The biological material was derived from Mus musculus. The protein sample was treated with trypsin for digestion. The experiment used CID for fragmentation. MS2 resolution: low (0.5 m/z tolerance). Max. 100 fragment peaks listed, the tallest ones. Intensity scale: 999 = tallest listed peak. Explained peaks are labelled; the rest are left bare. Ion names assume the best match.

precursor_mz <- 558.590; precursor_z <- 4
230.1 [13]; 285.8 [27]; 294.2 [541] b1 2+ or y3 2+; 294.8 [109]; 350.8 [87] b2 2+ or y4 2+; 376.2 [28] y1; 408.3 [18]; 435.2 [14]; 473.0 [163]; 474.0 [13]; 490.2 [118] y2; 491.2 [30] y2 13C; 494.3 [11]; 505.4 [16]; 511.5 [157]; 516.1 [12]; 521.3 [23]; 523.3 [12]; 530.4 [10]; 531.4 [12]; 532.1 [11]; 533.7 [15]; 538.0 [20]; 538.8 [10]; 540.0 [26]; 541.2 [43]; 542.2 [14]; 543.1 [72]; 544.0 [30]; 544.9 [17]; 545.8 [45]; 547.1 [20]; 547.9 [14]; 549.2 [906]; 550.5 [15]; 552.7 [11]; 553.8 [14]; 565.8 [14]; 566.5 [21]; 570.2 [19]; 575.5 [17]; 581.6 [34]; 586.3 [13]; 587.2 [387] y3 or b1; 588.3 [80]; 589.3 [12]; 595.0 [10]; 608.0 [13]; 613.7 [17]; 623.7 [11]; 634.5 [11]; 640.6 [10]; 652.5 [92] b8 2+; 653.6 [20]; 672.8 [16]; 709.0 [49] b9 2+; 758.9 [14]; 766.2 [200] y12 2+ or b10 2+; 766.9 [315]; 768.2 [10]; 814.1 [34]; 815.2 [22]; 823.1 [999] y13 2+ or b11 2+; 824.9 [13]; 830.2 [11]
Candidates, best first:
  [+229.1629]-K[+229.1629]LGGVEFNIDLPNK[+229.1629] 0.98
Molecular formula: C94[13C]12H174N21[15N]3O27 | Monoisotopic mass: 2230.3294 Da | Explained intensity: 49% | Bond coverage: 4 of 13 | Protein match: Copper transport protein ATOX1 (Atox1, O08997) | Residues: 25-38 | Measured neutral mass: 2230.331 Da | Specificity: one end was not made by the enzyme | Stretches of unproven order: K1-N8, D10-P12